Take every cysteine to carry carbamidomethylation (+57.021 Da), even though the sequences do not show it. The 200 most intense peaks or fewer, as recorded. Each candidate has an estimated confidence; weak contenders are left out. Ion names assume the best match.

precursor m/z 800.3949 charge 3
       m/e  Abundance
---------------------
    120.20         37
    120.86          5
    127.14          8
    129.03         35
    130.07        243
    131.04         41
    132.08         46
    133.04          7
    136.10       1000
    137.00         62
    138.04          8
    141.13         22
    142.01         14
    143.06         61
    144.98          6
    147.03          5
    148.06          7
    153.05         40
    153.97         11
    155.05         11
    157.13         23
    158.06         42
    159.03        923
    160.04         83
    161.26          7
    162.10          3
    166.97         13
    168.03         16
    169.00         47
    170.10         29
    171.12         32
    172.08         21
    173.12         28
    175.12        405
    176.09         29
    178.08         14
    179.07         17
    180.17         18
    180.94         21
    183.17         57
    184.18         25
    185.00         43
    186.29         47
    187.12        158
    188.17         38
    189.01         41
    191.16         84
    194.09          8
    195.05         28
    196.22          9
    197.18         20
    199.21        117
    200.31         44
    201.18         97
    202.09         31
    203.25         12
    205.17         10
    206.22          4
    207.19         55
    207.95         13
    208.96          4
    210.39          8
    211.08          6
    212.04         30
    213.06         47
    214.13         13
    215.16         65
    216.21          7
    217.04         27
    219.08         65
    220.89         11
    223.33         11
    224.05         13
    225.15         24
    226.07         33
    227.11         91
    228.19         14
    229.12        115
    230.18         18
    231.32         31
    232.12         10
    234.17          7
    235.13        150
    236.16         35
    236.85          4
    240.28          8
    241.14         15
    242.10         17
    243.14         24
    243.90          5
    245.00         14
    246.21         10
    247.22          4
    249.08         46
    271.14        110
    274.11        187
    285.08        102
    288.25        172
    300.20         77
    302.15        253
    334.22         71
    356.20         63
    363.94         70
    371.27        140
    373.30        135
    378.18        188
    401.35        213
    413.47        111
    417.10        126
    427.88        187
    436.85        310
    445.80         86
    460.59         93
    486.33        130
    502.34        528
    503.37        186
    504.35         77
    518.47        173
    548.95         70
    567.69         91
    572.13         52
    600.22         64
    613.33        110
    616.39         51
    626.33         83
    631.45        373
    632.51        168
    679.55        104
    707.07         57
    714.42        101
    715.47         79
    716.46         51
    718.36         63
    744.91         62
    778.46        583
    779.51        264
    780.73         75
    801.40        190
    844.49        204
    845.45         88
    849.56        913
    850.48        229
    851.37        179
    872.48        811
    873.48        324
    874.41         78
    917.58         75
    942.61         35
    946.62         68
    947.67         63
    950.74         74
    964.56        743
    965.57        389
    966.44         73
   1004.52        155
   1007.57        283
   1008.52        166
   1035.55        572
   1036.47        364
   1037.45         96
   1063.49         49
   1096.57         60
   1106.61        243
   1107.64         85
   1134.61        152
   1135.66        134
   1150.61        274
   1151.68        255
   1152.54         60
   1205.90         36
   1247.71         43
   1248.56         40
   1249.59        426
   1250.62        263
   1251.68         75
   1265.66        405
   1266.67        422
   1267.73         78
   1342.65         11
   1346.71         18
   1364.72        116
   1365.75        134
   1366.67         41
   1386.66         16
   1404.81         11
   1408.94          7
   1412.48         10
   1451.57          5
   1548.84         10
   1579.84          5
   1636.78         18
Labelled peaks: y1 175.12, y2 288.25, y3 401.35, y3++ 201.18, y4 502.34, y5 631.45, y6 778.46, y7 849.56, y8 964.56, y9 1150.61, y10 1265.66, y11 1364.72, b2 217.04, b3 373.30, b3++ 187.12, b4 486.33, b6 714.42, b8 872.48, b8++ 436.85, b9 1035.55, b9++ 518.47, b10 1134.61, b10++ 567.69, b11 1249.59, b12++ 718.36, y1-H2O 157.13, y2-NH3 271.14, y5-H2O 613.33, y8-H2O 946.62, b3-NH3 356.20, a8 844.49, a9 1007.57, immonium F 120.20, immonium Y 136.10, immonium W 159.03, y4 isotope 503.37, y5 isotope 632.51, y6 isotope 779.51, y7 isotope 850.48, b8 isotope 873.48, y8 isotope 965.57, b9 isotope 1036.47, b10 isotope 1135.66, b11 isotope 1250.62
Best candidate: TDRLPMSAYVDWDAFETLLR (0.99)
Modifications: none; Formula: C108H163N27O33S; Calculated mass: 2398.1627 Da; Error: +0.1 ppm; Matched intensity: 62%; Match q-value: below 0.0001; Protein: NAD(P)H nitroreductase acg (MSMEI_5108, I7G751)

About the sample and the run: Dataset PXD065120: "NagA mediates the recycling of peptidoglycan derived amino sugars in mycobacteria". Organism: Mycolicibacterium smegmatis. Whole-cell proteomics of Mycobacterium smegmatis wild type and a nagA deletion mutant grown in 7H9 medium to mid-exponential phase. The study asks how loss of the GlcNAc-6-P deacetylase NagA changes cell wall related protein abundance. Digestion: trypsin. The data come from Orbitrap Fusion. The fragment scans are low resolution (about ±0.5 m/z).